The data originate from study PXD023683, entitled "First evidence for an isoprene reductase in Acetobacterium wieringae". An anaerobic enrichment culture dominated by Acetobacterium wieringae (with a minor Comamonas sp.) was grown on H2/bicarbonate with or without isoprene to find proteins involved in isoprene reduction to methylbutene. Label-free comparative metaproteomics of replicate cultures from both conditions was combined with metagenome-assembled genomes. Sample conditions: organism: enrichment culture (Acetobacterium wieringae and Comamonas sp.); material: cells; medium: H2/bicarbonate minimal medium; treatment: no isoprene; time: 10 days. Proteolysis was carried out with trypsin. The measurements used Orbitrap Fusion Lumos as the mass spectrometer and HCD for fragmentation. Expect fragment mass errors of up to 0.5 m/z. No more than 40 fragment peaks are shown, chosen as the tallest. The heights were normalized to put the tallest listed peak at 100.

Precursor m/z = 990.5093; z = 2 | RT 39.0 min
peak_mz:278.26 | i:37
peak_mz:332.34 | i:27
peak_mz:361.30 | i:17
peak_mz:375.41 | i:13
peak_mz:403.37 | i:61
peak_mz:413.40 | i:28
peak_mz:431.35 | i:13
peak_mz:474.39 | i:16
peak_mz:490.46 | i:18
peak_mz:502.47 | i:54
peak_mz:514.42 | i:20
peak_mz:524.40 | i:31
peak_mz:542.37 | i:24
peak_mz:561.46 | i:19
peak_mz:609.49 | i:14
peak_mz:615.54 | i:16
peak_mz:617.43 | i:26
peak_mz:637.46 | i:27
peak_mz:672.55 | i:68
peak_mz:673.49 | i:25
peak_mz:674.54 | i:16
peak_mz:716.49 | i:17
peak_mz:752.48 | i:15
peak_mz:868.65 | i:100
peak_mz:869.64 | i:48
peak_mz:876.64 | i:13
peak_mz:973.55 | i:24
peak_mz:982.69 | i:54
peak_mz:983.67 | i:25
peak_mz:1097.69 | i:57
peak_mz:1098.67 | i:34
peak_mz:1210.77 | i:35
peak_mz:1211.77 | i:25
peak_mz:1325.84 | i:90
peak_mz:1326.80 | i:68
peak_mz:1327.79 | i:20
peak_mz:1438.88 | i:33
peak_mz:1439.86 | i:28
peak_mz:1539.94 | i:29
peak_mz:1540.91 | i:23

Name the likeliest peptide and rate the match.
GGYYTIDLDNPVGLVAGQK (confidence 0.99)

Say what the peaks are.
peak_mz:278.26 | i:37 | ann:b3
peak_mz:332.34 | i:27 | ann:y3
peak_mz:361.30 | i:17 | ann:unknown
peak_mz:375.41 | i:13 | ann:unknown
peak_mz:403.37 | i:61 | ann:y4
peak_mz:413.40 | i:28 | ann:a4
peak_mz:431.35 | i:13 | ann:unknown
peak_mz:474.39 | i:16 | ann:unknown
peak_mz:490.46 | i:18 | ann:unknown
peak_mz:502.47 | i:54 | ann:y5
peak_mz:514.42 | i:20 | ann:a5
peak_mz:524.40 | i:31 | ann:b5-H2O
peak_mz:542.37 | i:24 | ann:b5
peak_mz:561.46 | i:19 | ann:unknown
peak_mz:609.49 | i:14 | ann:unknown
peak_mz:615.54 | i:16 | ann:y6
peak_mz:617.43 | i:26 | ann:unknown
peak_mz:637.46 | i:27 | ann:b6-H2O
peak_mz:672.55 | i:68 | ann:y7
peak_mz:673.49 | i:25 | ann:y7 isotope
peak_mz:674.54 | i:16 | ann:unknown
peak_mz:716.49 | i:17 | ann:unknown
peak_mz:752.48 | i:15 | ann:b7-H2O
peak_mz:868.65 | i:100 | ann:y9
peak_mz:869.64 | i:48 | ann:y9 isotope
peak_mz:876.64 | i:13 | ann:unknown
peak_mz:973.55 | i:24 | ann:unknown
peak_mz:982.69 | i:54 | ann:y10
peak_mz:983.67 | i:25 | ann:y10 isotope
peak_mz:1097.69 | i:57 | ann:y11
peak_mz:1098.67 | i:34 | ann:y11 isotope
peak_mz:1210.77 | i:35 | ann:y12
peak_mz:1211.77 | i:25 | ann:y12 isotope
peak_mz:1325.84 | i:90 | ann:y13
peak_mz:1326.80 | i:68 | ann:y13 isotope
peak_mz:1327.79 | i:20 | ann:unknown
peak_mz:1438.88 | i:33 | ann:y14
peak_mz:1439.86 | i:28 | ann:y14 isotope
peak_mz:1539.94 | i:29 | ann:y15
peak_mz:1540.91 | i:23 | ann:y15 isotope

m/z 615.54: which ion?
The peak at m/z 615.54 is assigned to y6, which represents the last 6 residues (LVAGQK), charge 1+.